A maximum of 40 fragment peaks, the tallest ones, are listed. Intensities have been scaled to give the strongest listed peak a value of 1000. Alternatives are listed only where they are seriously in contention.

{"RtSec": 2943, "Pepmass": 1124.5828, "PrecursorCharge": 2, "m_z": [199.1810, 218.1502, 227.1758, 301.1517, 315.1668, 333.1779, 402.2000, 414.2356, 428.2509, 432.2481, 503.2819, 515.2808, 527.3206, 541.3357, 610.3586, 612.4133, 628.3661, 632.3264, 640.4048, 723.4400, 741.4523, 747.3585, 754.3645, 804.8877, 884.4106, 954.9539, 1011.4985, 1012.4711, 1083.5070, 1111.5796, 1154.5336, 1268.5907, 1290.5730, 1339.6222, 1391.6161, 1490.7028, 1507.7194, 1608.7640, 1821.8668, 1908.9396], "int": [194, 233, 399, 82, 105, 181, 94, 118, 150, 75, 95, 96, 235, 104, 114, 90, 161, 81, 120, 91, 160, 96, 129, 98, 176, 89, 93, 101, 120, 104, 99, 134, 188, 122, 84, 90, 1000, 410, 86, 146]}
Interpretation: EKGLLVLM[Dioxidation]YHADLTNDQKK
Probability correct: 35%
Observed mass: 2247.151 Da
Fragment matches: b(3) = 315.1668, b(4) = 428.2509, b(5) = 541.3357, a(6) = 612.4133, b(6) = 640.4048, y(13)^2+ = 804.8877, y(13) = 1608.7640

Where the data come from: Sample origin: Plasmodium falciparum 3D7. Conditions of this sample: strain: 3D7. Digestion enzyme: trypsin. Run on Q Exactive HF-X, fragmented with HCD.